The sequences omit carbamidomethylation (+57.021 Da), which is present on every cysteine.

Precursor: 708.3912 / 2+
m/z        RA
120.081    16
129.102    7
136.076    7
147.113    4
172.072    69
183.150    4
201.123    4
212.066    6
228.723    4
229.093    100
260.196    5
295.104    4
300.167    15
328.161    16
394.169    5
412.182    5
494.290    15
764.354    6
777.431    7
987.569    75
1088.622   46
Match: NGGVTPLTLSSELK
Assignment confidence: very strong
Monoisotopic mass: 1414.7668 Da
Precursor mass error: +0.8 ppm
Share of listed intensity explained: 89%
Bond coverage: 7 of 13
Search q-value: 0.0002
Protein's organism: Caulobacter vibrioides
Neutral mass: 1414.768 Da
Termini: one end was not made by the enzyme
Interpreted peaks:
m/z 129.102: y_1-H2O
m/z 147.113: y_1
m/z 172.072: b_2
m/z 201.123: internal VT
m/z 212.066: b_3-NH3
m/z 229.093: b_3
m/z 260.196: y_2
m/z 300.167: a_4
m/z 328.161: b_4
m/z 412.182: b_5-NH3
m/z 494.290: y_9++
m/z 777.431: y_7
m/z 987.569: y_9
m/z 1088.622: y_10

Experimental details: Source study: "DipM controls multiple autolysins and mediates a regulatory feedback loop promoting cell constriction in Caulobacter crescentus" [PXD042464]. This sample is of Caulobacter vibrioides origin. The study maps protein interaction partners of the cell-division regulator DipM and its autolysin targets in Caulobacter crescentus by crosslinking co-immunoprecipitation and mass spectrometry. These runs belong to the SdpA-FLAG bait experiment, in which the FLAG-tagged lytic transglycosylase SdpA is compared with an untagged SdpA control strain. Sample conditions: strain: NA1000 derivative; material: cells; extract: anti-FLAG co-immunoprecipitation after formaldehyde crosslinking. The proteins underwent trypsin digestion. Instrument used: Q Exactive Plus. Fragmentation used: HCD.